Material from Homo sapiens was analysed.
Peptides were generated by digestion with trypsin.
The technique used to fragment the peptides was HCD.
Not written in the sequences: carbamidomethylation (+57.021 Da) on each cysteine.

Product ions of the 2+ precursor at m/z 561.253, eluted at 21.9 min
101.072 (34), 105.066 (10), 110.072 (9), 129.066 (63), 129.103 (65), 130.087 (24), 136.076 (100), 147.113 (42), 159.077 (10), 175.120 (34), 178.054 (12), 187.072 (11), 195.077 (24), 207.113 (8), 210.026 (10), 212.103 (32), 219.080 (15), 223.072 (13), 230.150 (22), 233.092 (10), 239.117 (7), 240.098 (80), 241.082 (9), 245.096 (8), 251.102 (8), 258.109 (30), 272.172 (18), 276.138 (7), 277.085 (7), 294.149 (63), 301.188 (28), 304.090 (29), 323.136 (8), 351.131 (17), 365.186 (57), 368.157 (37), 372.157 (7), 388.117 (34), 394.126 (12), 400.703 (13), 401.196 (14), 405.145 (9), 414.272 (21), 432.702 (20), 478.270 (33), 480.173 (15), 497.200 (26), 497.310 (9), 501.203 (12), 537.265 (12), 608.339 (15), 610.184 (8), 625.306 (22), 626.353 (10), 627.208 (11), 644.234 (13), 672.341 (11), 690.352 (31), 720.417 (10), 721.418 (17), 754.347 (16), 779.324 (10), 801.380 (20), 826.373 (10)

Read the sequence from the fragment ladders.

In neutral form, the 2+ precursor at m/z 561.253 has a mass of 1120.491 Da.

From a start of water plus a proton (19.018), the y ions read from the C-terminal end:
y1 147.113: +128.095 = K
y2 294.149: +147.036 = M(+15.99)
y3 365.186: +71.037 = A
y4 478.270: +113.084 = L/I
y5 625.306: +147.036 = M(+15.99)
y6 754.347: +129.041 = E
Step from the final y ion to the whole peptide (MH+): 367.15 = an unassigned stretch

b series, N-terminal residue first, counted from a proton (1.007):
b ion 240.098: +239.091 = an unassigned stretch
b ion 368.157: +128.059 = Q
b ion 497.200: +129.043 = E
b ion 644.234: +147.034 = M(+15.99)

Sequence with mass gaps: [239.091]QEM(ox)LAM(ox)K. L stands for leucine or isoleucine, which have the same mass.

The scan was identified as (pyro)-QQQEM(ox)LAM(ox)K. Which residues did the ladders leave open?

239.091 Da is (pyro)-QQ, whose residues add up to 239.091.
Total: 1120.489 Da calculated, 1120.491 Da from the precursor.

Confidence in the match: 99%
Marked peaks: 147.113 [y1+], 294.149 [y2+], 365.186 [y3+], 478.270 [y4+], 625.306 [y5+], 754.347 [y6+], 240.098 [b2+], 368.157 [b3+], 497.200 [b4+], 644.234 [b5+], 129.103 [y1-H2O+], 130.087 [y1-NH3+], 230.150 [y2-CH4SO+], 276.138 [y2-H2O+], 301.188 [y3-CH4SO+], 414.272 [y4-CH4SO+], 690.352 [y6-CH4SO+], 432.702 [y7-H2O++], 223.072 [b2-NH3+], 351.131 [b3-NH3+], 480.173 [b4-NH3+], 627.208 [b5-NH3+], 212.103 [a2+], 405.145 [QEM(ox) internal], 101.072 [Q immonium]